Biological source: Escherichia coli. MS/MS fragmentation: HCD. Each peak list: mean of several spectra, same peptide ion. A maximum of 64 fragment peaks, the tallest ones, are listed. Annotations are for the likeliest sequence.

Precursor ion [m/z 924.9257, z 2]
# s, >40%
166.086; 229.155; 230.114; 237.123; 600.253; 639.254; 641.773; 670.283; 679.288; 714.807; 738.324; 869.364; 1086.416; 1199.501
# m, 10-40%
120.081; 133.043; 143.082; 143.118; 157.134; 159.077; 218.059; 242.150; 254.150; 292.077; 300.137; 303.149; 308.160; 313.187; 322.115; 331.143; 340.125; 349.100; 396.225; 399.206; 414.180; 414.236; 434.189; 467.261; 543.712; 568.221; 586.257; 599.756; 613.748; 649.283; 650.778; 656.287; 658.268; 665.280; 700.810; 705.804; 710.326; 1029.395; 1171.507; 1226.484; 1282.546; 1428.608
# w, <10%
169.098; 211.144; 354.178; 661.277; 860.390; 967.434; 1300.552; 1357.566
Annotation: immonium F = 120.08, immonium C(cam) = 133.04, int. AA = 143.08, int. TG = 159.08, y1 = 166.09, int. C[+57.0215]G = 218.06, int. TGA = 230.11, y2 = 237.12, int. GAL = 242.15, int. MC[+57.0215] = 292.08, int. PMA = 300.14, y3 = 308.16, int. GALA = 313.19, b3-H2O = 322.12, int. C[+57.0215]GI = 331.14, b3 = 340.13, int. MC[+57.0215]G = 349.10, int. PMAV = 399.21, b10++ = 543.71, b5 = 568.22, b11++ = 600.25, b6 = 639.25, b12-H2O++ = 641.77, b12++ = 650.78, b13-H2O++ = 670.28, b13++ = 679.29, b14-H2O++ = 705.80, a7 = 710.33, b14++ = 714.81, b7 = 738.32, b8 = 869.36, b9 = 1029.40, b10 = 1086.42, a11 = 1171.51, b11 = 1199.50, b12-H2O = 1282.55, b12 = 1300.55, b13 = 1357.57, b14 = 1428.61
Putative peptide: DSHPMAVMC[+57.0215]GITGALAAF
ID confidence: 0.99
Also possible: none close
Protein: Citrate synthase (gltA, P0ABH7); Protein's organism: Escherichia coli; Residues the ladder does not order: D1-H3, P4-M5